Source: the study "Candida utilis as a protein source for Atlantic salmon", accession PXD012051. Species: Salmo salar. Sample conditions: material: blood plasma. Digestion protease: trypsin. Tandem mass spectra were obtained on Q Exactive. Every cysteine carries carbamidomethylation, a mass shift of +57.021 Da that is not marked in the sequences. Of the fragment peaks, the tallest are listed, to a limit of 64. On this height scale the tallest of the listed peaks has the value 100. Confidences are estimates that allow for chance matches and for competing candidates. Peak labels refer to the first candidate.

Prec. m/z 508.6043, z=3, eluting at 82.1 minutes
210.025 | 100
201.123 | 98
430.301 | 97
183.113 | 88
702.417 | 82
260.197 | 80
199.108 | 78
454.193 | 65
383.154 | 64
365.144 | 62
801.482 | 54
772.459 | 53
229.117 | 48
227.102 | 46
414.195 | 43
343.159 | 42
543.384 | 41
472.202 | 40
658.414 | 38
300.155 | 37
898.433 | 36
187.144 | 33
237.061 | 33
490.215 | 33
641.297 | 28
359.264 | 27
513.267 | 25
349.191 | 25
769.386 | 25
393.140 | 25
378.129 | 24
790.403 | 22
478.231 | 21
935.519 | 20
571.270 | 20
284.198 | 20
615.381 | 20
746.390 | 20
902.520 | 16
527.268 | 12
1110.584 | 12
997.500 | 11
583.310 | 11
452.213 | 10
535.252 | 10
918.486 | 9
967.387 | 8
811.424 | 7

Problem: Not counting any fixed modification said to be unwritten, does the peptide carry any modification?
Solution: No, there is none to report.

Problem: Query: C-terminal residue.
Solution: Lysine, written K.

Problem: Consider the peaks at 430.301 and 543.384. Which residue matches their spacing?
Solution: The gap equals 113.083 and corresponds to leucine or isoleucine (L/I), which has a residue mass of 113.084.

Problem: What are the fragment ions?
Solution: y2 (260.20), int. IAV (284.20), int. DIA (300.16), int. NDI (343.16), y3 (359.26), int. YND (393.14), int. NDIA (414.20), y4 (430.30), b5-H2O (472.20), b5 (490.22), y5 (543.38), b6-H2O (571.27), y6 (658.41), y7 (772.46), y8-NH3 (918.49), y8 (935.52)

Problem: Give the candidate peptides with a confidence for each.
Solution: ETSTAVYNDIAVLK
Estimated confidence: confident

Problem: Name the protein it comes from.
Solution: trypsin (habp2, A0A1S3N3C0), residues 467 to 480.

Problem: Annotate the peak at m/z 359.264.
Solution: At m/z 359.264: y3, corresponding to the last 3 residues (VLK), charge 1+.

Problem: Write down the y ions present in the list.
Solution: y2, y3, y4, y5, y6, y7 and y8.

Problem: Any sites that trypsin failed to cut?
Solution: No site was missed.